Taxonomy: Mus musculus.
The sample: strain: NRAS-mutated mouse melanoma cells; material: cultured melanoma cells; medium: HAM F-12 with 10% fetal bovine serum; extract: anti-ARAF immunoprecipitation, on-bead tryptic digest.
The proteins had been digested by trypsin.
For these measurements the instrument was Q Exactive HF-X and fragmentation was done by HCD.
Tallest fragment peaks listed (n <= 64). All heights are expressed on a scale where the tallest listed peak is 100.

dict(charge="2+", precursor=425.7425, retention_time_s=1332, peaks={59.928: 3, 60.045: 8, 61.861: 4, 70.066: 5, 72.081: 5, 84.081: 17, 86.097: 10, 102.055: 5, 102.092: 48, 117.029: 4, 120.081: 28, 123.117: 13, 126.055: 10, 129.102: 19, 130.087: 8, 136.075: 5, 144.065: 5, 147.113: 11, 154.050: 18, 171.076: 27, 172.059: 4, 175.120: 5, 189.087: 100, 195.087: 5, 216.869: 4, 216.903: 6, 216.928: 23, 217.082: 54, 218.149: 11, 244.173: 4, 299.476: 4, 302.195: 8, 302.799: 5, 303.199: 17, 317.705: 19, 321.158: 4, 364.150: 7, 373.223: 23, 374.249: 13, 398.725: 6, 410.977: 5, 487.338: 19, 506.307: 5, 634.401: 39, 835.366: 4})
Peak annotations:
* 60.045 = a_1
* 84.081 = imm K-NH3
* 86.097 = imm L/I
* 102.055 = imm E
* 120.081 = imm F
* 129.102 = y_1-H2O
* 130.087 = y_1-NH3
* 147.113 = y_1
* 189.087 = a_2
* 217.082 = b_2
* 218.149 = y_2
* 244.173 = y_4++
* 317.705 = y_5++
* 364.150 = b_3
* 373.223 = y_6-H2O++
* 374.249 = y_3
* 487.338 = y_4
* 634.401 = y_5
Match: SEFIRAK
Reliability: 0.98
Modifications: none
Share of listed intensity explained: 61%
Bonds covered: 5 of 6
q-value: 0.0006
Stretches of unproven order: S1-E2